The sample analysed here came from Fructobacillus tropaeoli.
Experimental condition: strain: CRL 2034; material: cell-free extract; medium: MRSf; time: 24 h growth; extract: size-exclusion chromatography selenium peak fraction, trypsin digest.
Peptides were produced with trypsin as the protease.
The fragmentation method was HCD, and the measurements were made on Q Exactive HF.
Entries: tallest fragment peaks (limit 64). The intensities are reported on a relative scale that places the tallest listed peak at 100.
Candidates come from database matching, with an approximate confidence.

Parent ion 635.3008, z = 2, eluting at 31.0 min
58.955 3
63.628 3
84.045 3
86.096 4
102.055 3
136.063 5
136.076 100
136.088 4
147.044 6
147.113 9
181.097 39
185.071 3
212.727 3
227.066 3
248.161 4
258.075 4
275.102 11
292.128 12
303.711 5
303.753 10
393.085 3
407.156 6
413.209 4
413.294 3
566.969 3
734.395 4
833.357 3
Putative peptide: YQDESGQTLTK (near certain)
PTMs: none | Elemental formula: C53H84N14O22 | Monoisotopic mass: 1268.5885 Da | Precursor mass error: -1.1 ppm | Explained intensity: 58% | Protein's organism: Fructobacillus tropaeoli | Residues whose order the peaks leave open: Y1-Q2, E4-L9
Labelled peaks:
58.955 3 none
63.628 3 none
84.045 3 Imm-E-H2O
86.096 4 Imm-L/I
102.055 3 Imm-E
136.063 5 none
136.076 100 Imm-Y
136.088 4 none
147.044 6 none
147.113 9 y1
181.097 39 none
185.071 3 none
212.727 3 none
227.066 3 none
248.161 4 y2
258.075 4 none
275.102 11 b2-NH3
292.128 12 b2
303.711 5 none
303.753 10 none
393.085 3 none
407.156 6 b3
413.209 4 none
413.294 3 none
566.969 3 none
734.395 4 none
833.357 3 none